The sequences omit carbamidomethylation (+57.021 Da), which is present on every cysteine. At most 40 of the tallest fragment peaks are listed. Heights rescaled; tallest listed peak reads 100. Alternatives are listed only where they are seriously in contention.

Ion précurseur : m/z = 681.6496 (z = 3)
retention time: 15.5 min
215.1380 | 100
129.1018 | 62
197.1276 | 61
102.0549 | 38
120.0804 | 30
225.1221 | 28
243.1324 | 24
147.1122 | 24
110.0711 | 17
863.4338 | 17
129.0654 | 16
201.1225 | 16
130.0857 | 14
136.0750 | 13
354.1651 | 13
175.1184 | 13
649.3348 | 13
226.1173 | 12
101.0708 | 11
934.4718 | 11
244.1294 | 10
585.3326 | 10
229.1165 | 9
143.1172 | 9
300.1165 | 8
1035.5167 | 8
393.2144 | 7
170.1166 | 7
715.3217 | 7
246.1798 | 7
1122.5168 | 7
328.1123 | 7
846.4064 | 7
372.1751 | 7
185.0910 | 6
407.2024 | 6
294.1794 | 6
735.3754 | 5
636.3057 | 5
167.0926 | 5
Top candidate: EIELEDKFENM(+15.99)GAQM(+15.99)VK
Estimated confidence: very likely
Molecular formula: C86H139N21O32S2
Intensity explained: 64%
Measured neutral mass: 2041.927 Da
Residues whose order the peaks leave open: E1-I2, L4-E5, D6-M11, G12-Q14
Peak assignments: 101.07: imm Q; 102.05: a1+; 120.08: imm F; 129.07: int. GA; 129.10: y1-H2O+; 130.09: y1-NH3+; 147.11: y1+; 215.14: a2+; 225.12: b2-H2O+; 243.13: b2+; 244.13: int. DK; 246.18: y2+; 354.17: b3-H2O+; 372.18: b3+; 393.21: y3+; 585.33: y6-CH4SO+; 649.33: y6+; 715.32: y12++; 846.41: y8-CH4SO+; 1122.52: y10-CH4SO+

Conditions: Proteins were digested with trypsin. Spectra were recorded on Q Exactive HF using HCD fragmentation.